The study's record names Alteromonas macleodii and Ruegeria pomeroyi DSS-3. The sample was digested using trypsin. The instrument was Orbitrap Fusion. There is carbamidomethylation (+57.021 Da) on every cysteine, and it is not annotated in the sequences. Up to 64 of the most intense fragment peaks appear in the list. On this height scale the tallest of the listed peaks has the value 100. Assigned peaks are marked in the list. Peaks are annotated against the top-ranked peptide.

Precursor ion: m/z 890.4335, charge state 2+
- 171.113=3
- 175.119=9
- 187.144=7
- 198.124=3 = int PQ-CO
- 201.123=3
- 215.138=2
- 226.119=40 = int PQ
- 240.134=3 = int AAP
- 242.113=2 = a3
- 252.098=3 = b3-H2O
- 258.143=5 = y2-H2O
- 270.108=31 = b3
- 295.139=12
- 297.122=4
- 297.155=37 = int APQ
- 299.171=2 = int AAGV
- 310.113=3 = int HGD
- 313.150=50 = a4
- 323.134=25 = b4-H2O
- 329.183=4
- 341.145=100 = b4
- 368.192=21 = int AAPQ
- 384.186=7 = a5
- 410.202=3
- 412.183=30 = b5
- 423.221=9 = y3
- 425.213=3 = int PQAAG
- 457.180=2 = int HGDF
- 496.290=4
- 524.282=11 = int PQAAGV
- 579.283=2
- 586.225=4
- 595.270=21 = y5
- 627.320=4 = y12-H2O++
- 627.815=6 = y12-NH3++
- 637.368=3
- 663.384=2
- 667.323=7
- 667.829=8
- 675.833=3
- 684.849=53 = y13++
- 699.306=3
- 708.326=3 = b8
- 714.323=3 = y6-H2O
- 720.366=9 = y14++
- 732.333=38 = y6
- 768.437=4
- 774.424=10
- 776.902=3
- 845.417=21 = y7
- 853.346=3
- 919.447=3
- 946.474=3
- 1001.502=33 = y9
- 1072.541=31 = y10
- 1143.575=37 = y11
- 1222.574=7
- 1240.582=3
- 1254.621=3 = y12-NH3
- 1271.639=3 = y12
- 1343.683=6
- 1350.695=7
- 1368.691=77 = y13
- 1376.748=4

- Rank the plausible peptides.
  (pyro)-QGTAAPQAAGVIHGDFEK
Estimated probability: 99%
Alternative assignments: none close

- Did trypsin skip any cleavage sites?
  Count: 0.

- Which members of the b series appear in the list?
  b3, b4, b5 and b8.